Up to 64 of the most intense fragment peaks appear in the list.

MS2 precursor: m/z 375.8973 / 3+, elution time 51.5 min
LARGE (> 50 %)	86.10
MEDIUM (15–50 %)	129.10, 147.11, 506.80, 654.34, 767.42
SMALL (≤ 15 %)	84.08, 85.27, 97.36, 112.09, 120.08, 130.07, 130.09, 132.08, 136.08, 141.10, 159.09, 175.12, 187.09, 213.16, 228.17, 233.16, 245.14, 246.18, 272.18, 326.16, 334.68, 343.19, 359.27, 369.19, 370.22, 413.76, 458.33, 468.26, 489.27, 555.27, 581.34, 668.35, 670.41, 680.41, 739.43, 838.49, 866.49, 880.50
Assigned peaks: 147.11: y1, 246.18: y2, 359.27: y3, 458.33: y4, 670.41: y6, 413.76: y7(2+), 506.80: y8(2+), 668.35: b5, 334.68: b5(2+), 767.42: b6, 880.50: b7, 129.10: y1-H2O, 130.09: y1-NH3, 228.17: y2-H2O, 272.18: a2, 739.43: a6, 370.22: p-NH3(3+), 213.16: int VI, 343.19: int WR, 369.19: int RPD, 468.26: int RPDV, 555.27: int WRPD, 84.08: Imm-K-NH3, 86.10: Imm-L/I, 112.09: Imm-R-NH3, 159.09: Imm-W
Proposed peptide: LWRPDVIVK
Probability: 0.99
Close rivals: n/a
Mods: none
Monoisotopic mass: 1124.6706 Da
Explained intensity: 83%
Cleavages seen: 7 of 8
From protein: DNA recombination protein RmuC homolog (Pden_4070, A1B9E2)
Residues: 290-298
Species: Paracoccus denitrificans
Neutral mass: 1124.670 Da
Stretches of unproven order: P4-D5

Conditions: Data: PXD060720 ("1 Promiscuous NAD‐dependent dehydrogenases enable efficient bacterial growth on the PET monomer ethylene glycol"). This one is from Paracoccus denitrificans SD1. Conditions of this sample: material: cells. Proteolytic enzyme: trypsin. Mass spectrometer Orbitrap Exploris 480, fragmentation HCD.